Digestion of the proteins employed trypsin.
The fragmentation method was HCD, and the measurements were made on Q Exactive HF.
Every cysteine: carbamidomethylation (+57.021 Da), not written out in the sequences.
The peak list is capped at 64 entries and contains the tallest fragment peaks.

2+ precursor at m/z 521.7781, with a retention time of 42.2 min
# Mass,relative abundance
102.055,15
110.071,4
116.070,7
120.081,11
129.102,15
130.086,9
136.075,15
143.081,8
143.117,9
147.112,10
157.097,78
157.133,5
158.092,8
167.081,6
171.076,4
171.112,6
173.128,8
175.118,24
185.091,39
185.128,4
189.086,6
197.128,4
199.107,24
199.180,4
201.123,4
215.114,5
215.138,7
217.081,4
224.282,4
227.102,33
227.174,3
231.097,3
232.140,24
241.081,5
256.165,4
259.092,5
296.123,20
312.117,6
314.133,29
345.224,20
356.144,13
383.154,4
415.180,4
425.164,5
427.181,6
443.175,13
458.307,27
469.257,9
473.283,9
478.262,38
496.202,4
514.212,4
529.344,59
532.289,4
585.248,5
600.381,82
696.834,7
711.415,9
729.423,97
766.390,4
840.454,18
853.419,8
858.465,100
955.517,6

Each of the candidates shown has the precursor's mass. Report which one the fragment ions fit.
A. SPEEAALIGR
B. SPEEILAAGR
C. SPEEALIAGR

A, which is SPEEAALIGR. Matched fragment ions of the b and y series: 15 for A, 10 for B and 12 for C.

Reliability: very strong, 99%
Peak labels: imm E at 102.06, int(AA) at 143.08, int(IG-CO) at 143.12, a2 at 157.10, int(AL-CO) at 157.13, y1-NH3 at 158.09, b2-H2O at 167.08, int(IG) at 171.11, y1 at 175.12, b2 at 185.09, int(AL) at 185.13, int(PE-CO) at 199.11, int(LI-CO) at 199.18, y2-NH3 at 215.11, int(PE) at 227.10, int(LI) at 227.17, int(EE-CO) at 231.10, y2 at 232.14, int(EE-H2O) at 241.08, int(AAL) at 256.17, int(EE) at 259.09, b3-H2O at 296.12, b3 at 314.13, y3 at 345.22, int(PEE) at 356.14, a4 at 415.18, b4-H2O at 425.16, int(PEEA) at 427.18, b4 at 443.18, y4 at 458.31, y9-H2O^2 at 469.26, y9^2 at 478.26, b5-H2O at 496.20, b5 at 514.21, y5 at 529.34, b6 at 585.25, y6 at 600.38, y7-H2O at 711.42, y7 at 729.42, y8-H2O at 840.45, y8 at 858.47, y9 at 955.52